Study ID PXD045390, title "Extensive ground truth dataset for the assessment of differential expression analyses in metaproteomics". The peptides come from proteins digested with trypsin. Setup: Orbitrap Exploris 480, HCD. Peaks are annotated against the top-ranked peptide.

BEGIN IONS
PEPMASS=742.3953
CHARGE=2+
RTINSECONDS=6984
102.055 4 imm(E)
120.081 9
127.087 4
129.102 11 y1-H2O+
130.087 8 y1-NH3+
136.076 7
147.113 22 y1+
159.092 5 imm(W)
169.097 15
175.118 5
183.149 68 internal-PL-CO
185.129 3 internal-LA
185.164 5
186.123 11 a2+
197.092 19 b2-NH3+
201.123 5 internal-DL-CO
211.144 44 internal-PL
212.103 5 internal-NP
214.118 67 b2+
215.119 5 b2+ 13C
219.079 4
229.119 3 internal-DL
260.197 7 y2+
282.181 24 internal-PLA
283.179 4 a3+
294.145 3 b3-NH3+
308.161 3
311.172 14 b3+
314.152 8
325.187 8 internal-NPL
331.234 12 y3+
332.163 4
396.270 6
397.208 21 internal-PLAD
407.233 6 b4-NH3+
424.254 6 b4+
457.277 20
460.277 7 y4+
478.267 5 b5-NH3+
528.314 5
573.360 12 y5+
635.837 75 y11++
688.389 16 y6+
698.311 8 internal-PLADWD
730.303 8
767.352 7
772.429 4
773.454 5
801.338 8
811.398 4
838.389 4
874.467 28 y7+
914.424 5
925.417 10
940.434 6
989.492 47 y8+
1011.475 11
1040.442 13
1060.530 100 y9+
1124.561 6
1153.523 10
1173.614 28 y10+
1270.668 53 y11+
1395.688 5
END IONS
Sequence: VNPLADWDLEAIK 65%; or VNPLADWDIEAIK 30%
The sequence fits with Ile and with Leu.
Precursor neutral mass: 1482.776 Da